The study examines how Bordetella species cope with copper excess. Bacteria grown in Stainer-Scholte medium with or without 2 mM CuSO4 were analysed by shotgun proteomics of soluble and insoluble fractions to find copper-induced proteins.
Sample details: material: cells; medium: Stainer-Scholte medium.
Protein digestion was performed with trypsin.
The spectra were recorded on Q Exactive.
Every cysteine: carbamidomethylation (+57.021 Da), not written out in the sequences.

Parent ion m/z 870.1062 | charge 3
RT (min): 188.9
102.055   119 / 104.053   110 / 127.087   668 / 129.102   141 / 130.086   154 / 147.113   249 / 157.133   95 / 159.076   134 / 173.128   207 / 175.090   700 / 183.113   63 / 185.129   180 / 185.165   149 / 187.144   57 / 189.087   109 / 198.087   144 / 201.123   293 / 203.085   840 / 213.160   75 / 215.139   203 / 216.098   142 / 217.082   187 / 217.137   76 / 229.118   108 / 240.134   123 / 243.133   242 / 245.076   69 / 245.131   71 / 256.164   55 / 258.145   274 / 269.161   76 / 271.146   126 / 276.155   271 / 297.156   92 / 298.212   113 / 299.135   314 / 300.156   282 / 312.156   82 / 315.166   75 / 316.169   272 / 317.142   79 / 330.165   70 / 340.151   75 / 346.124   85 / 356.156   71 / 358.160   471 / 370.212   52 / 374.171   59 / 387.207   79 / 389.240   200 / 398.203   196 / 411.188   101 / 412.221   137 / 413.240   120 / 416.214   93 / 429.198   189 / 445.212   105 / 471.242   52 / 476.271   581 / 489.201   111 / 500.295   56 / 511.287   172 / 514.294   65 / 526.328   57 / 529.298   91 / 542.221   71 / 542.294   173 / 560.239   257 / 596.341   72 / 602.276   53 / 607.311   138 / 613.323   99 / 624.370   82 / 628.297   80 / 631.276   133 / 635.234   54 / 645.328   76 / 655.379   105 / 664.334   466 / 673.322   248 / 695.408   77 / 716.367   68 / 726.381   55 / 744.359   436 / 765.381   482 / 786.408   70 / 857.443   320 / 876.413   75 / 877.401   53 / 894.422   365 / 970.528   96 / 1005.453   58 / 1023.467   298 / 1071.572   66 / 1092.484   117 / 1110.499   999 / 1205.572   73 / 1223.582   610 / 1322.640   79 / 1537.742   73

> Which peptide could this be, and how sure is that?
AMLEDIAILTGGTVISEETGMSLEK [confident, 99%]

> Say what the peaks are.
y10 (1110.50), b2 (203.09), a2 (175.09), y11 (1223.58), y4 (476.27), y7 (765.38), int. LED (358.16), y6 (664.33), b7 (744.36), y8 (894.42), b8 (857.44), y9 (1023.47), int. TV (201.12), int. DIA (300.16), y2-18 (258.15), b3 (316.17), y2 (276.16), b5 (560.24), y1 (147.11), b6 (673.32), int. LE (243.13), int. TV-28 (173.13), int. LT (215.14), y3 (389.24), int. EDIA (429.20), int. SE (217.08), int. IA (185.13), y1-17 (130.09), int. VI-28 (185.17), int. TGG-18 (198.09), int. TGG (216.10), y1-18 (129.10), y5 (607.31), int. TG (159.08), int. DIAI (413.24), E immonium (102.06), y10-18 (1092.48), int. IAI (298.21), int. MLED (489.20), M immonium (104.05), int. SE-28 (189.09), int. DI (229.12), b4 (445.21), b9 (970.53), int. IA-28 (157.13), int. SEE (346.12), int. ISE-18 (312.16), y12 (1322.64), a6 (645.33), int. ML-28 (217.14), int. LED-18 (340.15), y8-18 (876.41), int. GGTV (315.17), int. VI (213.16), y11-18 (1205.57), y15 (1537.74), int. ML (245.13), int. ISE (330.17), int. ED (245.08), a7 (716.37), b10 (1071.57), int. TV-18 (183.11), int. MLE (374.17), y9-18 (1005.45), int. LT-28 (187.14), y8-17 (877.40), int. LEDI (471.24)

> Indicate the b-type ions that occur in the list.
b2, b3, b4, b5, b6, b7, b8, b9 and b10.

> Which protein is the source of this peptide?
Chaperonin GroEL (groEL, Q7WNS4), residues 287 to 311.

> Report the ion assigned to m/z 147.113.
m/z 147.113: y1, the last residue (K), charge 1+.